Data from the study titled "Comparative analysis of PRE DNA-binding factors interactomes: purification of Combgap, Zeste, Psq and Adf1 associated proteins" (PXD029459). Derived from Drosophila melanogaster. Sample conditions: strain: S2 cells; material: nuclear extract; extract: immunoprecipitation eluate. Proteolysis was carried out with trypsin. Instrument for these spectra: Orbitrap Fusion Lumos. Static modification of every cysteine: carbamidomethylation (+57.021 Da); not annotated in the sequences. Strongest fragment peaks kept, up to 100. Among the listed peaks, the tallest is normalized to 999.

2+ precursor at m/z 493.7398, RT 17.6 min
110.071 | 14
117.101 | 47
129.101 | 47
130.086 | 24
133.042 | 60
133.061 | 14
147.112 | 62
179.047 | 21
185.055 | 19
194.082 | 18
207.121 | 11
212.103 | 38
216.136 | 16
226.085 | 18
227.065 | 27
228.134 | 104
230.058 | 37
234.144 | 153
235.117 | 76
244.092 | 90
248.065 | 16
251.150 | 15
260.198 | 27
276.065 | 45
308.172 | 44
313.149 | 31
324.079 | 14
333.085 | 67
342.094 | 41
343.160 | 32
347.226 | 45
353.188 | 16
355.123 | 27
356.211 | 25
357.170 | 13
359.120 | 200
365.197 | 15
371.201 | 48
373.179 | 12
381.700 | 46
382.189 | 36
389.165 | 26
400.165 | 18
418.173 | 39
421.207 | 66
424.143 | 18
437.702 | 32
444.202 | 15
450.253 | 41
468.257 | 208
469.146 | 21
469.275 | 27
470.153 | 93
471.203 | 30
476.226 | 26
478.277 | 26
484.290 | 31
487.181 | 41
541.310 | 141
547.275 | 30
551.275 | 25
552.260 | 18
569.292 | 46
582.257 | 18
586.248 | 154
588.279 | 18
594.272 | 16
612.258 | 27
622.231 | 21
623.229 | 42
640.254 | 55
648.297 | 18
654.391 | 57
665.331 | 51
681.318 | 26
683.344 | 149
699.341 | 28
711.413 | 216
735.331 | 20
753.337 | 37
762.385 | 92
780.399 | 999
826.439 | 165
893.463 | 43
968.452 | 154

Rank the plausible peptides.
CN(deam)GIGHISK (99%)

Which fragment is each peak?
147.112 is y1, 234.144 is y2, 347.226 is y3, 484.290 is y4, 541.310 is y5, 654.391 is y6, 711.413 is y7, 356.211 is y7²⁺, 826.439 is y8, 276.065 is b2, 333.085 is b3, 640.254 is b6, 753.337 is b7, 129.101 is y1-H2O, 130.086 is y1-NH3, 216.136 is y2-H2O, 622.231 is b6-H2O, 623.229 is b6-NH3, 735.331 is b7-H2O, 133.042 is a1, 248.065 is a2, 612.258 is a6, 228.134 is internal-GIG, 308.172 is internal-IGH, 343.160 is internal-N(deam)GIG, 110.071 is immonium H

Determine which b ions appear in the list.
b2, b3, b6 and b7.

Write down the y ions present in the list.
y1, y2, y3, y4, y5, y6, y7 and y8.